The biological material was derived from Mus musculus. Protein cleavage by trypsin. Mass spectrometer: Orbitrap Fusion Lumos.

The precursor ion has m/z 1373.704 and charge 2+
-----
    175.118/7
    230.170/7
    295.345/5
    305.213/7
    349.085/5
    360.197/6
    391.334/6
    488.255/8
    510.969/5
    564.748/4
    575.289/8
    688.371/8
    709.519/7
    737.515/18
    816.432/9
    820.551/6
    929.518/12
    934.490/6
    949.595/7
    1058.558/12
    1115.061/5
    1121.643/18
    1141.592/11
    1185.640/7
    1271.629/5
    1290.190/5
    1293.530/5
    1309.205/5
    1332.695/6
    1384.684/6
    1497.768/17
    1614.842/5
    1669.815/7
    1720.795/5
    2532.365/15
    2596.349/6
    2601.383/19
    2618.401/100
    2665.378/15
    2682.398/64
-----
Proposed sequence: (tmtpro)-K(tmtpro)M(ox)EGDLNEM(ox)EIQLSQANR (secure, 99%)
Intensity explained: 38%
Backbone bonds with an ion: 10 of 17
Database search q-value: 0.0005
Order not fixed by the main ion series: M2-D5, L6-M9, A16-N17
Assignments:
175.118	y1
305.213	whole tag
360.197	y3
488.255	y4
575.289	y5
688.371	y6
709.519	a1
737.515	b1
816.432	y7
820.551	b2-CH4SO
929.518	y8
949.595	b3-CH4SO
1058.558	y9
1121.643	b5-CH4SO
1141.592	y10-CH4SO
1185.640	b5
1384.684	y12-CH4SO
1497.768	y13-CH4SO
1669.815	y15-CH4SO